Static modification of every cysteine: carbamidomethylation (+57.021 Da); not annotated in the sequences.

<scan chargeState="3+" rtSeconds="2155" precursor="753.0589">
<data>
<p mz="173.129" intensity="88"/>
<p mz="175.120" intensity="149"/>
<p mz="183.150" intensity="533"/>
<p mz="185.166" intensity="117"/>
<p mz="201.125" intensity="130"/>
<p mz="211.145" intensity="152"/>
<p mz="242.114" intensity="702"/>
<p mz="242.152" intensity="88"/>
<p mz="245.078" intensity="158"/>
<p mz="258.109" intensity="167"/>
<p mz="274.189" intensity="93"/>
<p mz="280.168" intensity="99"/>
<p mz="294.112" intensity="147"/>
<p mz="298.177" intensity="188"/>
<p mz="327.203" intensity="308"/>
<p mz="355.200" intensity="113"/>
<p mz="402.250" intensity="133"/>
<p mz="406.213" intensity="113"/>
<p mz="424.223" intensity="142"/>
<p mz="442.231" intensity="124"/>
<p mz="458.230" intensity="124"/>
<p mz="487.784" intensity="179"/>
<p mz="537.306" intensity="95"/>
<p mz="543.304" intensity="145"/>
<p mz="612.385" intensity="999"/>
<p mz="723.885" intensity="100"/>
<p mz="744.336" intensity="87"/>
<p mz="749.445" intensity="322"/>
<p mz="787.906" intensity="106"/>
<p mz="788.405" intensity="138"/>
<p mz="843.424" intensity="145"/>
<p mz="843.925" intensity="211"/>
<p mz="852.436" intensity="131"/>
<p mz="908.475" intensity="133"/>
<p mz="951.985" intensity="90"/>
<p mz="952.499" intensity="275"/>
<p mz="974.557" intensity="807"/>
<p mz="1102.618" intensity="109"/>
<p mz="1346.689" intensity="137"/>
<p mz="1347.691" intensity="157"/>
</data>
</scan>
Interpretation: SGPLSLQEVDEQPQHPLQVR - 0.99
Chemical formula: C97H157N29O33 | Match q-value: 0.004 | Observed mass: 2256.155 Da | Residues the ladder does not order: S1-P3, L6-Q7, E8-V9, D10-E11, P13-Q14, P16-L17
Assigned peaks: int. LS-CO at 173.129, y1+ at 175.120, int. PL-CO at 183.150, int. LS at 201.125, int. PL at 211.145, b3+ at 242.114, int. LQ at 242.152, int. DE at 245.078, int. QE at 258.109, y2+ at 274.189, int. PLS-H2O at 280.168, int. PLS at 298.177, a4+ at 327.203, b4+ at 355.200, y3+ at 402.250, b5-H2O+ at 424.223, b5+ at 442.231, int. SLQE at 458.230, y8++ at 487.784, b6-H2O+ at 537.306, y9-NH3++ at 543.304, y5+ at 612.385, y6+ at 749.445, y13++ at 787.906, y13++ isotope at 788.405, y14-NH3++ at 843.424, y14-NH3++ isotope at 843.925, y15++ at 908.475, y16++ at 951.985, y8+ at 974.557, y9+ at 1102.618, y11+ at 1346.689, y11+ isotope at 1347.691

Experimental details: The digest was prepared with trypsin. Instrument = Q Exactive HF.